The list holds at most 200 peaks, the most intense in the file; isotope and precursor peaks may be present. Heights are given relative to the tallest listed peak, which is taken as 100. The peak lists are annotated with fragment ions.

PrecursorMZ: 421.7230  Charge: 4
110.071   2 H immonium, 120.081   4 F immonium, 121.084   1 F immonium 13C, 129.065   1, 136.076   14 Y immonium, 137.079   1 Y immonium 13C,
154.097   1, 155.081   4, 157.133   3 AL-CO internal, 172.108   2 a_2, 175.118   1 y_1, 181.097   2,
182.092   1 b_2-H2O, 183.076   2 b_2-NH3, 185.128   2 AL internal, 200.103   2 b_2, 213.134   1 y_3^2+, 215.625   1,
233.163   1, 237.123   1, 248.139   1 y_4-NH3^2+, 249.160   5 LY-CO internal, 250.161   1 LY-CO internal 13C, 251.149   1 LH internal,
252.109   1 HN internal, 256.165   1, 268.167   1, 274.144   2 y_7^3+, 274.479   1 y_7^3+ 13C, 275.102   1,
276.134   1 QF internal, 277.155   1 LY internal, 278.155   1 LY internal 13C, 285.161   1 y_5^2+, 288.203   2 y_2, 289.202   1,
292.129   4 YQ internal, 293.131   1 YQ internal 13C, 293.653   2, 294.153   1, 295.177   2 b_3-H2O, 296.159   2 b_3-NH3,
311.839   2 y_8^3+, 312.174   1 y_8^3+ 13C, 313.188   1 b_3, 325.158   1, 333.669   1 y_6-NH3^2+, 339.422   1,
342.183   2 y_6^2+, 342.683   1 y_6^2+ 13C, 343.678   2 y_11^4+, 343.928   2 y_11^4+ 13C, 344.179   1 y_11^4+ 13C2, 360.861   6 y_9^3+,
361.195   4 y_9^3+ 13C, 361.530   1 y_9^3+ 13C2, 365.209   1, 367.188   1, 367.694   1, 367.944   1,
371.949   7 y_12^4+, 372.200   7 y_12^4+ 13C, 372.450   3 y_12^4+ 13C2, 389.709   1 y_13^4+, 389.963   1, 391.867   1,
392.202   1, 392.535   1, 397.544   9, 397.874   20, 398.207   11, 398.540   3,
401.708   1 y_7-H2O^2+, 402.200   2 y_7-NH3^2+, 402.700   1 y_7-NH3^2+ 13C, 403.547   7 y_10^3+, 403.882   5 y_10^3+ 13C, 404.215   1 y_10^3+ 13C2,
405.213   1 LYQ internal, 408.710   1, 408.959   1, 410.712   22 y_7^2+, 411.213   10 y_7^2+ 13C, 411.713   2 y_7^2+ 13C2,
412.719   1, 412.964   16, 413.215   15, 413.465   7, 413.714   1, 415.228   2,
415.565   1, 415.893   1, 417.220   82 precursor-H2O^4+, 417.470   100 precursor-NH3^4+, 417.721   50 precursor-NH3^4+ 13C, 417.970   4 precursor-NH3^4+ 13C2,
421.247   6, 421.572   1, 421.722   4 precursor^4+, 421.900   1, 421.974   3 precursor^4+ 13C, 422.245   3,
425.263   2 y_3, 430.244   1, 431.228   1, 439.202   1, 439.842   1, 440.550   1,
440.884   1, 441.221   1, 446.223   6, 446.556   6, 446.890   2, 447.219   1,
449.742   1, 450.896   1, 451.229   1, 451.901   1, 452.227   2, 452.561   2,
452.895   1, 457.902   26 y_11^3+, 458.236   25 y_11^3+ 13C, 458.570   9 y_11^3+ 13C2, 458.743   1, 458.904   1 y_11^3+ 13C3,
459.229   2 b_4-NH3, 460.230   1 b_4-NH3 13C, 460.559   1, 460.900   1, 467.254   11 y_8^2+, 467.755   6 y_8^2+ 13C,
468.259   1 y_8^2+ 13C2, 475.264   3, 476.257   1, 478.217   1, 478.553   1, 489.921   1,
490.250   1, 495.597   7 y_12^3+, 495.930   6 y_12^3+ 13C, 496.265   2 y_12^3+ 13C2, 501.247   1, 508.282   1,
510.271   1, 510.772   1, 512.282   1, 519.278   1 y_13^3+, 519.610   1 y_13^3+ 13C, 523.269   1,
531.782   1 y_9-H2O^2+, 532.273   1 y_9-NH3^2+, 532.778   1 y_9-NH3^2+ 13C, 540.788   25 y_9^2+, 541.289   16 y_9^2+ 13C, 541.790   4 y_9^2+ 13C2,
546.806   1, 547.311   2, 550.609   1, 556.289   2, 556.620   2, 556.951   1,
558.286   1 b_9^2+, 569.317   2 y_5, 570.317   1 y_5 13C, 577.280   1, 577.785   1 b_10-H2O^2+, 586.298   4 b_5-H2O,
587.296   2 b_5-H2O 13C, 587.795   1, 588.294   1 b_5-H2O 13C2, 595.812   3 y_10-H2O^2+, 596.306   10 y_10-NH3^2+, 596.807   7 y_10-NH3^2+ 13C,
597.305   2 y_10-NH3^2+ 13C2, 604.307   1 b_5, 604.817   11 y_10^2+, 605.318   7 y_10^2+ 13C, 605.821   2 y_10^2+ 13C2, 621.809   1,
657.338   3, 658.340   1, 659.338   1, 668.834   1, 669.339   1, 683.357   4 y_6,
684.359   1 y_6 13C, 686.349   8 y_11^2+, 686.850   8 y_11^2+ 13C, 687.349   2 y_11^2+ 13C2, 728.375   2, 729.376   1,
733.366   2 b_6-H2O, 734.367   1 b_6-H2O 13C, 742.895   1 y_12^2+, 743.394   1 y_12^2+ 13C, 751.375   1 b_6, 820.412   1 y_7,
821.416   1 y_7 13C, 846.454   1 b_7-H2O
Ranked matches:
* QALYQFLHNGSHLR | 0.99
Elemental formula: C76H114N24O20
Calculated monoisotopic mass: 1682.8641 Da
Bond coverage: 12 of 13

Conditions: Conditions of this sample: run type: standard. Fragmentation was done with HCD. Origin: chemical peptide synthesis.